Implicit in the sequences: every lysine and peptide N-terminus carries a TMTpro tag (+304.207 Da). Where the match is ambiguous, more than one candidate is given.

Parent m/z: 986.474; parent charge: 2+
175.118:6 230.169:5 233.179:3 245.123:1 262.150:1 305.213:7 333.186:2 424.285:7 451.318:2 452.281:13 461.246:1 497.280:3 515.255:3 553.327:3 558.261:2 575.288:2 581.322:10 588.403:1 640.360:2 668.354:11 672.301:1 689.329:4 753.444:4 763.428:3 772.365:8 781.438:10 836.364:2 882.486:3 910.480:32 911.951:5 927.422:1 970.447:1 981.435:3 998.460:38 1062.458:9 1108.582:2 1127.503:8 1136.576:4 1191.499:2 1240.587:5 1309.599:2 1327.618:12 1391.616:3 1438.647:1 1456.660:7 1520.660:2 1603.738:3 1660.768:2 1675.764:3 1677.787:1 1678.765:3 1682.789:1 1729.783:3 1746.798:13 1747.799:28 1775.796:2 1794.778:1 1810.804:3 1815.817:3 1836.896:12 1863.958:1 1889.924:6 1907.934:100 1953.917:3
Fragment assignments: 175.118 (y1), 262.150 (y2), 333.186 (y3), 461.246 (y4), 575.288 (y5), 689.329 (y6), 836.364 (y7), 1062.458 (y9), 1191.499 (y10), 1391.616 (y12), 1520.660 (y13), 452.281 (b1), 581.322 (b2), 668.354 (b3), 781.438 (b4), 910.480 (b5), 1136.576 (b7), 245.123 (y2-NH3), 558.261 (y5-NH3), 672.301 (y6-NH3), 772.365 (y7-CH4SO), 998.460 (y9-CH4SO), 1127.503 (y10-CH4SO), 1240.587 (y11-CH4SO), 1327.618 (y12-CH4SO), 1456.660 (y13-CH4SO), 763.428 (b4-H2O), 424.285 (a1), 553.327 (a2), 640.360 (a3), 753.444 (a4), 882.486 (a5), 1108.582 (a7), 305.213 (intact tag)
Assignment: FESLEPEM(ox)NNQASR [0.99]
Mods: oxidation on M8; Elemental formula: C76[13C]7H131N21[15N]2O30S; Calculated mass: 1970.9328 Da; Explained intensity: 51%; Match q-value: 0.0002; Source protein: Spectrin beta chain, non-erythrocytic 1 (Sptbn1, Q62261); Protein positions: 891-904; Organism: Mus musculus

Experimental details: Sample: Mus musculus. Conditions of this sample: strain: C57BL/6J; genotype: wild type; mixed in run: ages 6, 15, 24 and 30 months. The peptides result from digestion with trypsin. Acquisition was done on Orbitrap Fusion Lumos.